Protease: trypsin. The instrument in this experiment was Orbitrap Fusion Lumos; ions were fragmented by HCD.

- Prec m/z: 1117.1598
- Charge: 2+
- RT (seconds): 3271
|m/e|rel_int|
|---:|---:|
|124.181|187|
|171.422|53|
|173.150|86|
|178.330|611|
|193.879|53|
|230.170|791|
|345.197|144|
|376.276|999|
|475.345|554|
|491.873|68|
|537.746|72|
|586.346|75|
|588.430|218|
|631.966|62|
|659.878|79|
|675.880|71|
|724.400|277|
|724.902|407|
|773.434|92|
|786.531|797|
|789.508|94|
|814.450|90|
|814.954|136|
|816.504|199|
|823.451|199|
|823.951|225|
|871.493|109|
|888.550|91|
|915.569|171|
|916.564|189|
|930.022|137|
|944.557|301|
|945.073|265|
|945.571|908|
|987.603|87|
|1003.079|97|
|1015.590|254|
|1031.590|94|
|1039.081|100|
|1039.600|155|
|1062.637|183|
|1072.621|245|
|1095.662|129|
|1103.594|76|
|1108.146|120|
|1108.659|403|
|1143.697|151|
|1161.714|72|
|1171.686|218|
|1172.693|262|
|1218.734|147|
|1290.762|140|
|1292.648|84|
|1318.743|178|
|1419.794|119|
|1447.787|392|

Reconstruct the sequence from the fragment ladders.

The precursor at m/z 1117.1598 with charge 2+ has a neutral mass of 2232.305 Da.

The y ions, taken from the C-terminus, build up from water plus a proton (19.018):
y1 376.276: +357.258 = K(+229.16)
y2 475.345: +99.069 = V
y3 588.430: +113.085 = L/I
y5 786.531: +198.101 = a gap consistent with P + T
y6 915.569: +129.038 = E
y7 1062.637: +147.068 = F
y8 1161.714: +99.077 = V
y9 1218.734: +57.020 = G
Spacing between the final y ion and MH+: 1014.58 = an open gap

b series | from N-terminus | start H+ (1.007):
b1 345.197: +344.190 = D with the terminal +229.16
b3 816.504: +471.307 = a gap consistent with K(+229.16) + N
b4 944.557: +128.053 = Q
b5 1015.590: +71.033 = A
b6 1072.621: +57.031 = G
b7 1171.686: +99.065 = V
b8 1318.743: +147.057 = F
b9 1447.787: +129.044 = E

So far the sequence reads [TMT6plex]-D<471.307>QAGVFE<198.101>LVK[TMT6plex], with masses in place of the unread parts. Any L could be I.

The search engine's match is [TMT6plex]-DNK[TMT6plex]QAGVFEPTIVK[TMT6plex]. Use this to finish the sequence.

471.307 = NK[TMT6plex] (calculated 471.301)
198.101 = PT (calculated 198.100)
Peptide mass: 2232.309 Da (calculated).

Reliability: 99%
Labelled peaks: 230.170 intact tag | 345.197 b1 | 376.276 y1 | 475.345 y2 | 586.346 b7 2+ | 588.430 y3 | 659.878 b8 2+ | 724.400 b9 2+ | 724.902 b9 2+ M+1 | 786.531 y5 | 814.450 b11-H2O 2+ | 814.954 b11-NH3 2+ | 816.504 b3 | 823.451 b11 2+ | 823.951 b11 2+ M+1 | 871.493 b12-NH3 2+ | 915.569 y6 | 916.564 a4 | 944.557 b4 | 945.073 y13 2+ | 987.603 a5 | 1015.590 b5 | 1062.637 y7 | 1072.621 b6 | 1108.146 prec-H2O 2+ | 1108.659 prec-NH3 2+ | 1143.697 y8-H2O | 1161.714 y8 | 1171.686 b7 | 1172.693 b7 M+1 | 1218.734 y9 | 1290.762 a8 | 1318.743 b8 | 1419.794 a9 | 1447.787 b9